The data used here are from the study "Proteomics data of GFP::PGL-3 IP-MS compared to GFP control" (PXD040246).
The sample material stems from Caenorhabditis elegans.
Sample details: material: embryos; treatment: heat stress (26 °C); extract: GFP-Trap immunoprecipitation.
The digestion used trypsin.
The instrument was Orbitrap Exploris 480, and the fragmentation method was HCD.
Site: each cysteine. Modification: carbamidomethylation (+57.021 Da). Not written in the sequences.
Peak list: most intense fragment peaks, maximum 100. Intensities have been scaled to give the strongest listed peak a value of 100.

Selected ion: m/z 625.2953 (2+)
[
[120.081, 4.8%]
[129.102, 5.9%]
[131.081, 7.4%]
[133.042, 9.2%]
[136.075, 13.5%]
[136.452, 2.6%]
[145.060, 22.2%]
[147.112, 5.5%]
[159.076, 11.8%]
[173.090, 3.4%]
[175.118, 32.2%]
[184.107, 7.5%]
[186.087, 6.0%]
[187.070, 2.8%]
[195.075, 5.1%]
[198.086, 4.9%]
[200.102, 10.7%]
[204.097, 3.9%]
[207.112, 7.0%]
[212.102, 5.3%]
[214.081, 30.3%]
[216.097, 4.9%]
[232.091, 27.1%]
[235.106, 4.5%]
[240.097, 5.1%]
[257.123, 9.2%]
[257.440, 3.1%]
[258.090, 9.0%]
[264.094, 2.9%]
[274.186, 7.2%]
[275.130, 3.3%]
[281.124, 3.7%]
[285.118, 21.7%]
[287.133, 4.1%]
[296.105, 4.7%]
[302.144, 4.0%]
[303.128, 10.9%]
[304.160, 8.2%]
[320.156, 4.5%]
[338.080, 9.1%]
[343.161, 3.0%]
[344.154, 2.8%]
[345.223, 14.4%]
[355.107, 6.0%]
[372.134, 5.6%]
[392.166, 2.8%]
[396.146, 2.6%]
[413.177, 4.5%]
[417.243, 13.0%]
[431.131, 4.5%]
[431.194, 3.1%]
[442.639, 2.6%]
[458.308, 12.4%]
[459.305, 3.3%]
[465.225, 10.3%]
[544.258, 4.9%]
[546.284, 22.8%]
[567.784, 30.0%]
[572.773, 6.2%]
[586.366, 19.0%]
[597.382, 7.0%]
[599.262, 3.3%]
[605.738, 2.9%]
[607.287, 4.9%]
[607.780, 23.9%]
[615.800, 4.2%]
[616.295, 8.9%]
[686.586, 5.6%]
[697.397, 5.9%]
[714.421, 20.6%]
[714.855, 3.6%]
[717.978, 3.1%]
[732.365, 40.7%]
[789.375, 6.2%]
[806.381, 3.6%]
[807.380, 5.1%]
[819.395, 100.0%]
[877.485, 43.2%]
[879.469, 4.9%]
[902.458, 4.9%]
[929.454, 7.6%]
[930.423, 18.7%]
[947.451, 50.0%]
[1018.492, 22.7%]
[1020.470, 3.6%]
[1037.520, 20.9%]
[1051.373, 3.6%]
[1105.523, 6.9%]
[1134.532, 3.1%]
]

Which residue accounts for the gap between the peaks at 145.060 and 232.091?
The gap comes to 87.031. The residue that fits is serine (S), residue mass 87.032.

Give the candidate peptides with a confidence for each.
SGSAQSWELER
Posterior probability: 0.99

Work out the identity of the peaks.
y6 (819.395), y7 (947.451), y5 (732.365), y1 (175.118), b3-H2O (214.081), b3 (232.091), y4 (546.284), y8 (1018.492), b2 (145.060), b4-H2O (285.118), y7-NH3 (930.423), y3 (417.243), SA internal (159.076), b4 (303.128), AQ internal (200.102), y7-H2O++ (465.225), y2 (304.160), SA-CO internal (131.081), y9 (1105.523), y10-H2O++ (572.773), y9-H2O++ (544.258), QS-H2O internal (198.086), QS internal (216.097), b5-H2O (413.177), y2-NH3 (287.133), a3 (204.097), GSAQ internal (344.154)

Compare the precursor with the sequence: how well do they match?
The deviation from the calculated m/z of 625.2940 is +2.1 ppm.